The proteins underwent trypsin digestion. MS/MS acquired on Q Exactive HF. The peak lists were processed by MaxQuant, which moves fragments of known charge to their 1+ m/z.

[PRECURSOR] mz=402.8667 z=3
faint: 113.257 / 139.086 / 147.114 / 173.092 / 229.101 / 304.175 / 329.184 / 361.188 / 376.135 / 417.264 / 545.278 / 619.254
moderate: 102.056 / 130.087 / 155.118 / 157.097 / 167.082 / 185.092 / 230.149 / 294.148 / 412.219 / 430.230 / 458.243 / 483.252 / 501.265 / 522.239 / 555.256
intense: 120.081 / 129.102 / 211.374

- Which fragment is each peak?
  y1 147.114
y2 294.148
y4 522.239
b3 329.184
b4 430.230
b5 501.265
y1-H2O 129.102
y1-NH3 130.087
y2-CH4SO 230.149
y3-CH4SO 361.188
y4-CH4SO 458.243
y5-CH4SO 545.278
b4-H2O 412.219
b5-H2O 483.252
int PMM[+15.9949] 376.135
imm(E) 102.056

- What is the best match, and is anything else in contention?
  KAETAPSPMM[+15.9949]K, 85% or KAETAPSPM[+15.9949]MK, 10%
Positional isomers that this scan does not fully resolve.

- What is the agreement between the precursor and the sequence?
  The calculated m/z is 402.8668, so the error is -0.1 ppm.

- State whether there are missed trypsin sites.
  Yes; the enzyme missed 1, after K1.